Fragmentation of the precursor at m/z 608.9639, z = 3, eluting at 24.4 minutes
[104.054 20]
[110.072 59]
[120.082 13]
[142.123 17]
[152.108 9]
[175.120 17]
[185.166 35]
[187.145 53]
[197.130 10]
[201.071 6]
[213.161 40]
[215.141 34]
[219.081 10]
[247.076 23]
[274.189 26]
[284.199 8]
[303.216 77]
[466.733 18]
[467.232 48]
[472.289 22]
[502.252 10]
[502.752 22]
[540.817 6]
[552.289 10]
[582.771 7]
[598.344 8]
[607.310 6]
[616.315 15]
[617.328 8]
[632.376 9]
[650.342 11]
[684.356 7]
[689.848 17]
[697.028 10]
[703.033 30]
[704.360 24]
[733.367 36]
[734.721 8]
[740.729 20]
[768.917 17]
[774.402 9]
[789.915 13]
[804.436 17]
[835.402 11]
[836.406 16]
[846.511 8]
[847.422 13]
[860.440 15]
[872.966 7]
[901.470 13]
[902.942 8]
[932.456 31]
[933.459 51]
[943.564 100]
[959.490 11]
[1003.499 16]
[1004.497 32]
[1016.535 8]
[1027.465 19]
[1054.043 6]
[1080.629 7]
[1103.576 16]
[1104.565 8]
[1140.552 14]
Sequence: MDISFQSGVFDKSHAR
Confidence: near certain, 99%
Modified residues: none; Calculated mass: 1823.8625 Da; Precursor error: +4.1 ppm; Explained intensity: 24%; Bonds covered: 10 of 15; Protein: DegT/DnrJ/EryC1/StrS family aminotransferase (C3Y92_20070, A0A4P6HR03); Residues: 291-306; Residues the ladder does not order: G8-V9, F10-D11, K12-A15
Matched peaks:
mz,ion
175.12,y1
598.34,y5
860.44,y7
1016.54,y9
1103.58,y10
552.29,y10²⁺
616.32,y11²⁺
689.85,y12²⁺
733.37,y13²⁺
789.92,y14²⁺
847.42,y15²⁺
247.08,b2
607.31,y11-H2O²⁺
219.08,a2
104.05,imm(M)
110.07,imm(H)
120.08,imm(F)
Further peaks fit a co-eluting peptide: LVAPMSVEDVR (2+, m/z 608.33): b2 213.16, y2 274.19, b3 284.20, y5 617.33, y6 704.36, y7 835.40, y8 932.46, y9 1003.50

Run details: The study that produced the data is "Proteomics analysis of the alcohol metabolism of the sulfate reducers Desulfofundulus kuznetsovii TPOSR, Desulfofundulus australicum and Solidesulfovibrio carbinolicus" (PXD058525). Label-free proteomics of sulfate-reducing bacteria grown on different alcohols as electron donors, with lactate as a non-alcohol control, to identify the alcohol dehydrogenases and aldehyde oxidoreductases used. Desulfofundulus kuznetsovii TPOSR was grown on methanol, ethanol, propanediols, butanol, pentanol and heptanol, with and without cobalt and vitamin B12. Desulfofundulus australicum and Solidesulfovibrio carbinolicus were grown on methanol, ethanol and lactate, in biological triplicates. Recorded for this sample: material: cells; genotype: wild type; treatment: electron donor: ethanol; dose: 20 mM; medium: sulfate basal medium with cobalt and vitamin B12; time: mid-exponential phase. Cleaved with trypsin. Fragmentation was carried out by HCD, with Orbitrap Exploris 480 as the instrument.